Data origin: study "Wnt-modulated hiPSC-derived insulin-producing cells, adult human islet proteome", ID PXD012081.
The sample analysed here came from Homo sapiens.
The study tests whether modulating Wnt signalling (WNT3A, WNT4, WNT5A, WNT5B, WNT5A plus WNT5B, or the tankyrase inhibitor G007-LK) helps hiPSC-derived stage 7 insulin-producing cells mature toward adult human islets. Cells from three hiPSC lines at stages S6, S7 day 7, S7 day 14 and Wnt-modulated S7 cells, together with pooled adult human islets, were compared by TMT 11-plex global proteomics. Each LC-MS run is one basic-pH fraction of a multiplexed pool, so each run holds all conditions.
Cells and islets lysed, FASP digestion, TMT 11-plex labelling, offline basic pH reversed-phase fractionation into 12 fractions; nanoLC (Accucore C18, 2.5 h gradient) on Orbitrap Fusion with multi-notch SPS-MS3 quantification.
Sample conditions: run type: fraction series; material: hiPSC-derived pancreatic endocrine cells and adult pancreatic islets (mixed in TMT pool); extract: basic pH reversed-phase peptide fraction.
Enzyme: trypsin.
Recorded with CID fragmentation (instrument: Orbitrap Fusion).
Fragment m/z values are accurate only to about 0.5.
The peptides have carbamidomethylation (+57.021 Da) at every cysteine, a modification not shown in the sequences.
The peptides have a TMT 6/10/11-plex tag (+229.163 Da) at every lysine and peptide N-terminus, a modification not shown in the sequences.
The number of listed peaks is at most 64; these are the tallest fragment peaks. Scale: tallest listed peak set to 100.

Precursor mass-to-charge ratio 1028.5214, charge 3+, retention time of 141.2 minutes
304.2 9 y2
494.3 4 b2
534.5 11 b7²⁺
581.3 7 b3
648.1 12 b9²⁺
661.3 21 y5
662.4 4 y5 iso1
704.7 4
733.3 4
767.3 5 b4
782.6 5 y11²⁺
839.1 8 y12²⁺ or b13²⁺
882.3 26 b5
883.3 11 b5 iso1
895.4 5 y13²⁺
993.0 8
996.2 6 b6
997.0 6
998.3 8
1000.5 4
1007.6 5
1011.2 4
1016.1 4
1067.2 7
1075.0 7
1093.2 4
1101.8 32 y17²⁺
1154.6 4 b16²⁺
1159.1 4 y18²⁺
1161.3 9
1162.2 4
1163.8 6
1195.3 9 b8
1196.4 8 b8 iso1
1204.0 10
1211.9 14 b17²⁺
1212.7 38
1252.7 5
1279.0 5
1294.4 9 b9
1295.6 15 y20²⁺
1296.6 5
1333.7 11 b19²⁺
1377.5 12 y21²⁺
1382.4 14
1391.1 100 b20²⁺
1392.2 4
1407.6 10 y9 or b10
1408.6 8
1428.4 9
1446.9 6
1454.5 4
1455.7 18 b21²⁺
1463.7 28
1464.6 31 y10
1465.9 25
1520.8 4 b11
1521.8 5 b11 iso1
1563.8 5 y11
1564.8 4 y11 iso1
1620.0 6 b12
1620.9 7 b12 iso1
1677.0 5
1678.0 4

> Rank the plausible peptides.
TYSWDNAQVILVGNKCDLEDER
P(correct): 0.99
Other possibilities: nothing close

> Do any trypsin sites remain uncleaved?
Yes, 1: after K15.

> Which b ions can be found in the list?
b2, b3, b4, b5, b6, b7, b8, b9, b11, b12, b16, b17, b19, b20 and b21.

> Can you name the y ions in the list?
y2, y5, y10, y11, y13, y17, y18, y20 and y21.